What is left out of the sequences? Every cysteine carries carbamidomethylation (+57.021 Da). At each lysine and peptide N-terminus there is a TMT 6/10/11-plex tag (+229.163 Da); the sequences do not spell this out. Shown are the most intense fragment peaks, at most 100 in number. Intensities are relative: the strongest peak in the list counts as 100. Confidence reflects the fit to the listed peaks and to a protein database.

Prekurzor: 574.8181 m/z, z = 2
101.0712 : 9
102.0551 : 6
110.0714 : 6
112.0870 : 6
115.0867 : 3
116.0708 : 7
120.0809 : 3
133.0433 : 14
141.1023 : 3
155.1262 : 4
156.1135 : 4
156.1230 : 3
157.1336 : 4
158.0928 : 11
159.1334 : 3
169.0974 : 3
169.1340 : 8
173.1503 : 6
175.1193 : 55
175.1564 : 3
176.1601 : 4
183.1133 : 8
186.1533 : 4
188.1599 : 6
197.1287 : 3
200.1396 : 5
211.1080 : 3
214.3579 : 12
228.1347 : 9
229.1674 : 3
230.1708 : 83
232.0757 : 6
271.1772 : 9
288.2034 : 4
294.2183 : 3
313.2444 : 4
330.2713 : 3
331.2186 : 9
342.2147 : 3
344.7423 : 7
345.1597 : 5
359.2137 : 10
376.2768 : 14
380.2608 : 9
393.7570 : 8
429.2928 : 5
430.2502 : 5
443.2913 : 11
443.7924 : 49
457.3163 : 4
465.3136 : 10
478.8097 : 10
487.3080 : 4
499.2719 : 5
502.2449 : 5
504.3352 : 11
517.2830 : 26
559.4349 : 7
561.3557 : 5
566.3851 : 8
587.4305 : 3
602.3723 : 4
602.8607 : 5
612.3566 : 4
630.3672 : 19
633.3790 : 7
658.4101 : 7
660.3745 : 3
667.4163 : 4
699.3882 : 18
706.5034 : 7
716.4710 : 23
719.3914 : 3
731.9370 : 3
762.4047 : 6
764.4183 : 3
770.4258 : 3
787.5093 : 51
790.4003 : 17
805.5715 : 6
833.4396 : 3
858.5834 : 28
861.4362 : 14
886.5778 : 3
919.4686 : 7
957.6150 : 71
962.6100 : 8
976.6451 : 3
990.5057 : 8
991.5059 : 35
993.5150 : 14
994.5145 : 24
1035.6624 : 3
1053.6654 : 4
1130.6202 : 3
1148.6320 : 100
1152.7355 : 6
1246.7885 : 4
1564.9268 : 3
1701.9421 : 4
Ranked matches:
1. EASICALR - confident
Modifications: only the fixed ones
Molecular formula: C45[13C]4H86N13[15N]O15S
Calculated monoisotopic mass: 1147.6222 Da
Error: -0.5 ppm
Backbone bonds with an ion: 7 of 7
Precursor neutral mass: 1147.622 Da
Fragment ions:
prec 1148.6320
tag ion 230.1708
y1 175.1193
b3 517.2830
b4 630.3672
b5 790.4003
b6 861.4362
C(cam) immonium 133.0433
y1-NH3 158.0928
b1 359.2137
y2-NH3 271.1772
a1 331.2186
a5 762.4047
R-NH3 immonium 112.0870
E immonium 102.0551
b2 430.2502
b3-H2O 499.2719
y4-NH3 502.2449
a4 602.3723
b4-H2O 612.3566
y2 288.2034
a6 833.4396
y3-NH3 342.2147
y6 719.3914

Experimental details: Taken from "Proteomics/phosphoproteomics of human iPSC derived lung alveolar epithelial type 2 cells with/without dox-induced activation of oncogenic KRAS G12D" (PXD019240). In terms of species, the sample is from Homo sapiens. Experimental condition: strain: iPSC line with NKX2-1 GFP and SFTPC tdTomato reporters; material: iPSC-derived alveolar epithelial type 2 cells; genotype: doxycycline-inducible KRAS G12D in AAVS1; extract: whole proteome; tmt mix: doxycycline vs vehicle. Protein digestion was performed with trypsin. Instrument = Q Exactive HF-X. Note that fragments of known charge are reported as if singly charged.